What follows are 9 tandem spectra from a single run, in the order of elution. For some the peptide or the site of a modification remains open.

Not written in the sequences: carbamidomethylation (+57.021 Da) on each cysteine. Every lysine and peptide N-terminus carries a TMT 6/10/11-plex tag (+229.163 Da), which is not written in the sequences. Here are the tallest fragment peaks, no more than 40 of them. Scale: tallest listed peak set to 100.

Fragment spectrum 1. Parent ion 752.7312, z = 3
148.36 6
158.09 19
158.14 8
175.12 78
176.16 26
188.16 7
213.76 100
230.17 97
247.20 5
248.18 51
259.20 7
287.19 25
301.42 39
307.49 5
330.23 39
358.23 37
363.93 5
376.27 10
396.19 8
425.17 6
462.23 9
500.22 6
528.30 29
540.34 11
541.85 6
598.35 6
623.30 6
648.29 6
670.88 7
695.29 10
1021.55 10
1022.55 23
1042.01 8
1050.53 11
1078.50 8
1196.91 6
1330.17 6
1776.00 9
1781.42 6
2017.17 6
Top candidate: unidentified

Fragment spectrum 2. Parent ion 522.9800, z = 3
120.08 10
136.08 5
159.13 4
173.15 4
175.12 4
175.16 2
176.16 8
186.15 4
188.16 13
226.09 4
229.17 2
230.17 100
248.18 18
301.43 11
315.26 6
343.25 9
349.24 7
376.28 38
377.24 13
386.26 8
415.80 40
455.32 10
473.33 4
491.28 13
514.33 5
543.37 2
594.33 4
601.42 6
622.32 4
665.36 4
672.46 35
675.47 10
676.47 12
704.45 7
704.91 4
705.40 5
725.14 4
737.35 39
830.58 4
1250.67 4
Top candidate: FNMDPKK (likely, 70%); something else (unlikely, 30%)
Fragment annotation:
| m/z | ion |
|---|---|
| 120.08 | Imm-F |
| 230.17 | tag ion |
| 349.24 | a1 |
| 376.28 | y1 |
| 377.24 | b1 |
| 415.80 | y3^2+ |
| 491.28 | b2 |
| 594.33 | a3 |
| 622.32 | b3 |
| 737.35 | b4 |
| 830.58 | y3 |

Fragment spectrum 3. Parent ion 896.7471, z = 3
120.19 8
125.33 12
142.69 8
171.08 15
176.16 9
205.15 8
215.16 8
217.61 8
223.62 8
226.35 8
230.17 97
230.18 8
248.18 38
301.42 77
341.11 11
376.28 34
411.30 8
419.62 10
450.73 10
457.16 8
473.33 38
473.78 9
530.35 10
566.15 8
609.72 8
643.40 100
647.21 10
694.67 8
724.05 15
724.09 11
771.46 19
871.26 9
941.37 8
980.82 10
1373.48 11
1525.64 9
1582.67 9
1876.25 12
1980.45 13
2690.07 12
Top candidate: no peptide assigned

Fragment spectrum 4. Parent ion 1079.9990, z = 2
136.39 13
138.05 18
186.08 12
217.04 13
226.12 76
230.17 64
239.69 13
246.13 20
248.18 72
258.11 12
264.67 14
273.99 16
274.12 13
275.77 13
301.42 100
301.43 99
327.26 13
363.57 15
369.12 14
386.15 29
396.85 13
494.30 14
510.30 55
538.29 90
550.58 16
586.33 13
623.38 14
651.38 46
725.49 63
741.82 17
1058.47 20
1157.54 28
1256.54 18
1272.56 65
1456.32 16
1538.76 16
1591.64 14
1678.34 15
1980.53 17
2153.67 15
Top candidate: NGHLCCSVDPQCLQEL (likely, 65%); something else (unlikely, 35%)
Fragment annotation:
| m/z | ion |
|---|---|
| 230.17 | tag ion |
| 386.15 | PQC internal |
| 510.30 | a3 |
| 538.29 | b3 |
| 623.38 | a4 |
| 651.38 | b4 |
| 1058.47 | b7 |
| 1157.54 | b8 |
| 1272.56 | b9 |

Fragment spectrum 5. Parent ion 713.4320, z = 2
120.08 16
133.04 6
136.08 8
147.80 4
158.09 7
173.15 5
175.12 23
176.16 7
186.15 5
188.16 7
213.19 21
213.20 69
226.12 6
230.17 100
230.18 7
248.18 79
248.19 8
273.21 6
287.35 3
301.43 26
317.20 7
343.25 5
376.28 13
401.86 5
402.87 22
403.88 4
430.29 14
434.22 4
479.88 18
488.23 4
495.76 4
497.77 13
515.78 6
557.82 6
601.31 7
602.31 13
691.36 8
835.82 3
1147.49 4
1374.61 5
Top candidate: unidentified

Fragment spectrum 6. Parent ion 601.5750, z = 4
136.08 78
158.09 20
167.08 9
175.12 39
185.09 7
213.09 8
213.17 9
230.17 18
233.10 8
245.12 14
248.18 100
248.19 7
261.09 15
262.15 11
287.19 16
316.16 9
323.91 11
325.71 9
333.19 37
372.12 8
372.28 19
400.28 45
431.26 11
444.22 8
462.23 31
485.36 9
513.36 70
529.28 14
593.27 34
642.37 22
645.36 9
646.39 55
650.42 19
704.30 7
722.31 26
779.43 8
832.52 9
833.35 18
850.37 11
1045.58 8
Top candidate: unidentified

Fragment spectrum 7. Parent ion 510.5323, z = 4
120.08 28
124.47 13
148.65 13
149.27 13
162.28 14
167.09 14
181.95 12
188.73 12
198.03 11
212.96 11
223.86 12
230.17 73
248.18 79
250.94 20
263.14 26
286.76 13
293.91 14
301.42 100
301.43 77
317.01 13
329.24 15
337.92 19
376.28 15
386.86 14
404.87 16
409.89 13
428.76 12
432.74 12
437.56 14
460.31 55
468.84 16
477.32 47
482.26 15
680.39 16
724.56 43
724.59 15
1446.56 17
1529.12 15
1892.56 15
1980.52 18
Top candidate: no confident match

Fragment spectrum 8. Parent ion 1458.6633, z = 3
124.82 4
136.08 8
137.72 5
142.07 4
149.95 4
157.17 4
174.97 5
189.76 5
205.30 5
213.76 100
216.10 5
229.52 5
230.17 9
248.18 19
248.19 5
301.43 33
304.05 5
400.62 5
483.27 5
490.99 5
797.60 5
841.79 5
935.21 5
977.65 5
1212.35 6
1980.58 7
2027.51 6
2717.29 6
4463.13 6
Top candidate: not identified

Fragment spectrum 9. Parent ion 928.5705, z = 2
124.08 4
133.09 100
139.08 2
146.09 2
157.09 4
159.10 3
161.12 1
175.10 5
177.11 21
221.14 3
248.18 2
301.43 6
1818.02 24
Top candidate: not identified

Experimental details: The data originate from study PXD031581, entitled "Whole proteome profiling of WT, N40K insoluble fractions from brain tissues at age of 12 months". Taxon: Mus musculus. Experimental condition: run type: fraction series; material: hippocampus; time: 12 months of age; extract: RIPA-insoluble fraction (8 M urea, 2% SDS); tmt mix: wild type and N40K transgenic; fraction: 29. Enzyme used for proteolysis: trypsin. Spectra from Q Exactive HF, fragmentation method HCD.